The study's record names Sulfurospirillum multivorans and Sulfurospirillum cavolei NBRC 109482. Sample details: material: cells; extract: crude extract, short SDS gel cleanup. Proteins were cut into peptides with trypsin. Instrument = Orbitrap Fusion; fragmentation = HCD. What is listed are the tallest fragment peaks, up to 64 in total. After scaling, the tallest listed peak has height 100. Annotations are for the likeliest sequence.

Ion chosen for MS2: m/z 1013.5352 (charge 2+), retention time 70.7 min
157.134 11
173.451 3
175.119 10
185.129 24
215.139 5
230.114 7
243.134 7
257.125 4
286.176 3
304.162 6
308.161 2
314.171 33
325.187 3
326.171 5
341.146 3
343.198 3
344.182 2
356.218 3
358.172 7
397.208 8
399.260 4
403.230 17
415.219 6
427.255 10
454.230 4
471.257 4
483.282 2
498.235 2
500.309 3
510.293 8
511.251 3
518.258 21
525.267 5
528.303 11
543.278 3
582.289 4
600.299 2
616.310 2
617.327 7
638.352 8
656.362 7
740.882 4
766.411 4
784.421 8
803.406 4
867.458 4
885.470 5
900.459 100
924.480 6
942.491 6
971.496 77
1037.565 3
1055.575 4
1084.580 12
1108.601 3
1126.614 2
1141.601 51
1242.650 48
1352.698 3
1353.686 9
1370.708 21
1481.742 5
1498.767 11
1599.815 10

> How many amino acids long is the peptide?
A total of 18 residues.

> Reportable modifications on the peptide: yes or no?
No, there is none to report.

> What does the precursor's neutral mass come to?
2025.056 Da = 2 × (m/z − 1.00728).

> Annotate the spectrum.
175.119,y1
304.162,y2
403.230,y3
518.258,y4
617.327,y5
803.406,y6
900.459,y7
971.496,y8
1084.580,y9
1141.601,y10
1242.650,y11
1370.708,y12
1498.767,y13
1599.815,y14
185.129,b2
314.171,b3
427.255,b4
528.303,b5
656.362,b6
784.421,b7
885.470,b8
942.491,b9
1055.575,b10
1126.614,b11
600.299,y5-NH3
1352.698,y12-H2O
1353.686,y12-NH3
1481.742,y13-NH3
740.882,y13-H2O^2+
510.293,b5-H2O
638.352,b6-H2O
766.411,b7-H2O
867.458,b8-H2O
924.480,b9-H2O
1037.565,b10-H2O
1108.601,b11-H2O
157.134,a2
286.176,a3
399.260,a4
500.309,a5
215.139,int(LT)
230.114,int(TQ)
243.134,int(LE)
257.125,int(QQ)
325.187,int(LTQ-H2O)
326.171,int(ELT-H2O)
343.198,int(LTQ)
344.182,int(ELT)
356.218,int(LEL)
358.172,int(TQQ)
471.257,int(LTQQ)
498.235,int(PWVD)

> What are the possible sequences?
ALELTQQTGIAPWVDVER
Match probability: 0.99

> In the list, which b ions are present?
b2, b3, b4, b5, b6, b7, b8, b9, b10 and b11.

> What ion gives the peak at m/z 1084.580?
The signal at m/z 1084.580 is annotated y9: the last 9 residues (IAPWVDVER), charge 1+.

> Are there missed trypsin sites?
None.

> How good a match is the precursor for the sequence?
Referenced to the computed m/z of 1013.5338, the error is +1.4 ppm.